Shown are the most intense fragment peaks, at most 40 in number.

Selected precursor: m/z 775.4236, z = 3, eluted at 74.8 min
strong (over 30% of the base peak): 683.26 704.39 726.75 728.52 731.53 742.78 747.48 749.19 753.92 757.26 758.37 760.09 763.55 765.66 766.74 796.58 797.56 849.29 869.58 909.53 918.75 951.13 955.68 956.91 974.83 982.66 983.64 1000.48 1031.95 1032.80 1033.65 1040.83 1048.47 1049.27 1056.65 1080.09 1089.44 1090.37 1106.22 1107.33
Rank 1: RAAAIAELIEETFDQHGLVLK
Est. probability: 90%
Alternative assignments: none found
PTMs: none | Elemental formula: C104H170N28O32 | Monoisotopic mass: 2323.2536 Da | Error: -2.0 ppm | Intensity explained: 12% | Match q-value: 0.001 | Precursor neutral mass: 2323.249 Da | Stretches of unproven order: R1-A2, A3-L8, I9-T12, F13-L18, V19-K21
Annotated peaks:
y8 or b9: 909.53
y19²⁺: 1049.27
b18²⁺: 983.64
b8: 796.58
y9: 1056.65

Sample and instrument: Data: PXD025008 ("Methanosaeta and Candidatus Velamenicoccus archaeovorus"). Conditions of this sample: run type: fraction series; organism: Methanosaeta and Candidatus Velamenicoccus archaeovorus (enrichment culture); material: cells; medium: methanogenic medium with limonene as carbon source; fraction: gel slice 10. The protease here was trypsin. For these measurements the instrument was LTQ Orbitrap Velos and fragmentation was done by CID. Fragment tolerance: 0.5 m/z.